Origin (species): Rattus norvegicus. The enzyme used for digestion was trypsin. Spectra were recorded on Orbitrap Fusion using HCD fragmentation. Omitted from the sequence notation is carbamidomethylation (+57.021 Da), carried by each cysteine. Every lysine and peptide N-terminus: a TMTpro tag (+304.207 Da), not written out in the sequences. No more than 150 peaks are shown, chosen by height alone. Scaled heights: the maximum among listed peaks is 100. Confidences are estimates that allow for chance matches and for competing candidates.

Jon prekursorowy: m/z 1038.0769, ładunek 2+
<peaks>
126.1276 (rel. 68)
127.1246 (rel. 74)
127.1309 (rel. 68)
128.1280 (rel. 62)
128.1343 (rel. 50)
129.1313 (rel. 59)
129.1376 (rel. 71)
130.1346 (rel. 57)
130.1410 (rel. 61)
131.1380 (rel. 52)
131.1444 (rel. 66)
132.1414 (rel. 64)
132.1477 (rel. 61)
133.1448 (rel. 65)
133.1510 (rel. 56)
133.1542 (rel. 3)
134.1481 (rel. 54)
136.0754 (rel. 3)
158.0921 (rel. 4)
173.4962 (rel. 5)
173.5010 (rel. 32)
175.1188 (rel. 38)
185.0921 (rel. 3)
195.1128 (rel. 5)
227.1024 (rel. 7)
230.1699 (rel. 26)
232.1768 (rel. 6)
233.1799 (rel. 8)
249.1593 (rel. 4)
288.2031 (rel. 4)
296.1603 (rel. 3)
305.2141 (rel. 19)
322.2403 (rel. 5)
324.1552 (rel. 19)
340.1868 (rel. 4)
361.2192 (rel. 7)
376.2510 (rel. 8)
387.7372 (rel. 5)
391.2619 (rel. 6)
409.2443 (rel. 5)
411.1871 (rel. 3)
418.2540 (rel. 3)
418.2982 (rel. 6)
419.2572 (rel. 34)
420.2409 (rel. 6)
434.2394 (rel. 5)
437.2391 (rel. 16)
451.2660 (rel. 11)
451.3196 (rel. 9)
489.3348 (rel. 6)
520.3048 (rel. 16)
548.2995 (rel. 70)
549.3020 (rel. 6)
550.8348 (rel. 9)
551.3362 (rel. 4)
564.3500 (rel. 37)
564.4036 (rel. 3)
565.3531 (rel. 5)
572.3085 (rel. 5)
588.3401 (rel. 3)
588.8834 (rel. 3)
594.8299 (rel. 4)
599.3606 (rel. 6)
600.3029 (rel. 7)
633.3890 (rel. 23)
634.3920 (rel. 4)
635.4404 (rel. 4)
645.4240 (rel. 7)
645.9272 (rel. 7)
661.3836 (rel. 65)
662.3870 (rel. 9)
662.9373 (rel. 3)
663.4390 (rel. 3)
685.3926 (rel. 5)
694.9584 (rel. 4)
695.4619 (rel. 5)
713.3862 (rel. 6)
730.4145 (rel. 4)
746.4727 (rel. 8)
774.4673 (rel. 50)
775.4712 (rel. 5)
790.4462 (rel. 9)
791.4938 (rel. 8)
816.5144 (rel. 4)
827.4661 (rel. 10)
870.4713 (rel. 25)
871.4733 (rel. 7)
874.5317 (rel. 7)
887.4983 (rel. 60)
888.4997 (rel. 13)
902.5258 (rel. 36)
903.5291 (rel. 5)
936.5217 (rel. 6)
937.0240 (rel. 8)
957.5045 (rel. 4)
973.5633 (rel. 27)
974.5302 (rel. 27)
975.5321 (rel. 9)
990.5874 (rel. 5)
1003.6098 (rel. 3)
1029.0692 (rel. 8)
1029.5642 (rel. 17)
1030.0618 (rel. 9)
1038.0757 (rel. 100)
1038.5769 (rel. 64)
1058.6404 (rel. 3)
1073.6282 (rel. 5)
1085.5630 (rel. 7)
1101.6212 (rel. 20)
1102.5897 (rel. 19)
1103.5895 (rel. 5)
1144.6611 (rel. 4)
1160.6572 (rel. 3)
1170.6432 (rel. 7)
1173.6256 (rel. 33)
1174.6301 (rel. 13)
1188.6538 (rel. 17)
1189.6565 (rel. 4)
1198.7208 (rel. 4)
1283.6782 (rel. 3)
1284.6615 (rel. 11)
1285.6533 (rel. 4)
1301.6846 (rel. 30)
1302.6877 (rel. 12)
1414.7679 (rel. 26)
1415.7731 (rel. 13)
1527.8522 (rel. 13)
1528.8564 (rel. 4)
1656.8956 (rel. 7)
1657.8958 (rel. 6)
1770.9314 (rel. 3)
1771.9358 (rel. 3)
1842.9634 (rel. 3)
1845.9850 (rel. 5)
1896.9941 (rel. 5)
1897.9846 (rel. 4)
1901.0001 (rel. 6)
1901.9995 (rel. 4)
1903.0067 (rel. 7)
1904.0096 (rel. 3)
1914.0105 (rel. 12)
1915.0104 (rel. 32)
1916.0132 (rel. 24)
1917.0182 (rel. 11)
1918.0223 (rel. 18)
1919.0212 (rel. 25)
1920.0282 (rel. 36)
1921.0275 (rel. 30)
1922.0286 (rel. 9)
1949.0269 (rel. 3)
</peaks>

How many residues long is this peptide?
The peptide has 15 residues.

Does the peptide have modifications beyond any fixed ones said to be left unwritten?
Modifications to report: none.

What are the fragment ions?
126.1276 = reporter ion, 127.1246 = reporter ion, 127.1309 = reporter ion, 128.1280 = reporter ion, 128.1343 = reporter ion, 129.1313 = reporter ion, 129.1376 = reporter ion, 130.1346 = reporter ion, 130.1410 = reporter ion, 131.1380 = reporter ion, 131.1444 = reporter ion, 132.1414 = reporter ion, 132.1477 = reporter ion, 133.1448 = reporter ion, 133.1510 = reporter ion, 133.1542 = reporter ion, 134.1481 = reporter ion, 136.0754 = imm Y, 158.0921 = y1-NH3, 175.1188 = y1, 185.0921 = internal-SP, 195.1128 = internal-PP, 227.1024 = internal-PE, 288.2031 = y2, 305.2141 = tag ion, 324.1552 = internal-PPE, 340.1868 = internal-PEL, 391.2619 = a1, 411.1871 = internal-SPPE, 419.2572 = b1, 434.2394 = y3-NH3, 437.2391 = internal-PPEL, 451.2660 = y3, 520.3048 = a2, 548.2995 = b2, 549.3020 = b2 isotope, 564.3500 = y4, 565.3531 = y4 isotope, 600.3029 = internal-PPELY, 633.3890 = a3, 634.3920 = a3 isotope, 661.3836 = b3, 662.3870 = b3 isotope, 713.3862 = internal-PPELYL, 746.4727 = a4, 774.4673 = b4, 775.4712 = b4 isotope, 790.4462 = y6, 870.4713 = y7-NH3, 871.4733 = y7-NH3 isotope, 874.5317 = a5, 887.4983 = y7, 888.4997 = y7 isotope, 902.5258 = b5, 903.5291 = b5 isotope, 957.5045 = y8-NH3, 973.5633 = b6, 974.5302 = y8, 975.5321 = y8 isotope, 1029.0692 = precursor-H2O²⁺, 1029.5642 = precursor-NH3²⁺, 1030.0618 = precursor-NH3²⁺ isotope, 1038.0757 = precursor²⁺, 1038.5769 = precursor²⁺ isotope, 1073.6282 = a7, 1085.5630 = y9-NH3, 1101.6212 = b7, 1102.5897 = y9, 1103.5895 = y9 isotope, 1160.6572 = a8, 1170.6432 = b8-H2O, 1173.6256 = y10, 1174.6301 = y10 isotope, 1188.6538 = b8, 1189.6565 = b8 isotope, 1283.6782 = y11-H2O, 1284.6615 = y11-NH3, 1301.6846 = y11, 1302.6877 = y11 isotope, 1414.7679 = y12, 1415.7731 = y12 isotope, 1527.8522 = y13, 1528.8564 = y13 isotope, 1656.8956 = y14, 1657.8958 = y14 isotope, 1770.9314 = b13-NH3, 1771.9358 = b13-NH3 isotope

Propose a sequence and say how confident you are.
{"NELLQAQSPPELYLR": 0.99}